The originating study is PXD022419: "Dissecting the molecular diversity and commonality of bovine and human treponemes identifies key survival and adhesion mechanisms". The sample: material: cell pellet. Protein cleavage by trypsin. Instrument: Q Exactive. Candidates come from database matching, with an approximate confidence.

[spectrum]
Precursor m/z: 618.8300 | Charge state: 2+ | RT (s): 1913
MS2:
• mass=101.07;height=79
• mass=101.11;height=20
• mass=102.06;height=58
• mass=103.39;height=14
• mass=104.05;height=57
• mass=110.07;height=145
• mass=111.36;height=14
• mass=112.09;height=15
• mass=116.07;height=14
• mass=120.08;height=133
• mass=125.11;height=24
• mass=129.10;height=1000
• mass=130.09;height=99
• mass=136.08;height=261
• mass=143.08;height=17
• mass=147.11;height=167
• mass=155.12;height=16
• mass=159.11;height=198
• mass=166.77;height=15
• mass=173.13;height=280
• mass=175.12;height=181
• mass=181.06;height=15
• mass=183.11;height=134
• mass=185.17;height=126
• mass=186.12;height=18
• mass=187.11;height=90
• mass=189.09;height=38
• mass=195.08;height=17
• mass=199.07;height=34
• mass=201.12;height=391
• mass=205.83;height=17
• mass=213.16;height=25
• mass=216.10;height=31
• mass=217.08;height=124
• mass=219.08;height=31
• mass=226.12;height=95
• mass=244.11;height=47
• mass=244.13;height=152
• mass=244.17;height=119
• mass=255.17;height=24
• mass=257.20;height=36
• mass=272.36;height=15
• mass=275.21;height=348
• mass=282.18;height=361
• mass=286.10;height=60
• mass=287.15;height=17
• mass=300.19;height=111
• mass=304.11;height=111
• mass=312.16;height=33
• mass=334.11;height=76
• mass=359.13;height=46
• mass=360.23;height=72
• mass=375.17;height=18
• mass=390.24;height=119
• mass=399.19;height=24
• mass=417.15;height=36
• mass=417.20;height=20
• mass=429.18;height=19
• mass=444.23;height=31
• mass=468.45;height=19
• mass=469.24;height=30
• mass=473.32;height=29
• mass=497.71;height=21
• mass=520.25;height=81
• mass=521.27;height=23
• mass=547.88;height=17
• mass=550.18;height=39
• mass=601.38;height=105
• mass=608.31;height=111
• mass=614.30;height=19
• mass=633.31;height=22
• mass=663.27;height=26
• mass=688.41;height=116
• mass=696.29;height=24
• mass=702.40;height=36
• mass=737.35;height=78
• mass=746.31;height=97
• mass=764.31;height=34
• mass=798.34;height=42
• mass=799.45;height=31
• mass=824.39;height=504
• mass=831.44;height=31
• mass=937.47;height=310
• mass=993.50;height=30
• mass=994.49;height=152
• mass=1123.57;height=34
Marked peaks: y_1 +K 147.11, y_2 +K 275.21, y_3 +D 390.24, y_4 +M 521.27, y_5 +S 608.31, y_6 +E 737.35, y_7 +S 824.39, y_8 +L 937.47, y_8^2 469.24, y_10 +SV 1123.57, b_2 +LS 201.12, b_3 +V 300.19, y_1-H2O 129.10, y_1-NH3 130.09, y_2-H2O 257.20, b_2-H2O 183.11, b_3-H2O 282.18, a_2 173.13, internal-SES-H2O 286.10, internal-SES 304.11, internal-SMD 334.11, internal-MDK 375.17, imm(K) 101.11, imm(E) 102.06, imm(M) 104.05
Proposed sequence: LSVLSESMDKK, confident
Modifications: none
Monoisotopic mass: 1235.6431 Da
Mass error: +1.9 ppm
Protein match: Uncharacterized protein (HMPREF9195_00429, A0AA87NTM1)
Order taken from the database: none